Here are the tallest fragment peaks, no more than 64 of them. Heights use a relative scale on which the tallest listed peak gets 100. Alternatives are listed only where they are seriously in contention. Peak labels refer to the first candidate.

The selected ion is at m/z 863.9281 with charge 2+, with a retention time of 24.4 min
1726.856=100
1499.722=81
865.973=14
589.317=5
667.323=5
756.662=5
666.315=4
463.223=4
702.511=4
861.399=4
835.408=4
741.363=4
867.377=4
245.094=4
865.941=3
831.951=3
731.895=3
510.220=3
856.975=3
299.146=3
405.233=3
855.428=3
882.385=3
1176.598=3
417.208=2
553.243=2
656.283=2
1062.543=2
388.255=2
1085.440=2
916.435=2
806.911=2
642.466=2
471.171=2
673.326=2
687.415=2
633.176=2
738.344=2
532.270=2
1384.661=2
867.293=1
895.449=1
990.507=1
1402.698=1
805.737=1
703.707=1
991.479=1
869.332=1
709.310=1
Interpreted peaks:
388.255 y3 +QLK
990.507 y8
1402.698 y12
1499.722 y13 +P
806.911 y14^2 +L
835.408 y15^2 +G
666.315 b7
1384.661 y12-H2O
741.363 y13-H2O^2
855.428 p-NH3^2
1726.856 p
510.220 int. PPEDA
Hits: {"GGLPPEDAEKTEDQLK": 0.90}
Modified residues: none
Calculated monoisotopic mass: 1725.8421 Da
Precursor error: -0.3 ppm
Matched intensity: 65%
Bonds covered: 7 of 15
From protein: Trigger factor (tig, B8GX17)
Position in protein: 331-346
Species: Caulobacter vibrioides
Measured neutral mass: 1725.842 Da

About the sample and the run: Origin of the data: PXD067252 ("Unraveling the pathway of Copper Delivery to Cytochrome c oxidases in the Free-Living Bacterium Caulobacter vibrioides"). The sample comes from Caulobacter vibrioides NA1000. Sample details: strain: NA1000; material: whole cells. The proteins had been digested by trypsin. Instrument = timsTOF Pro.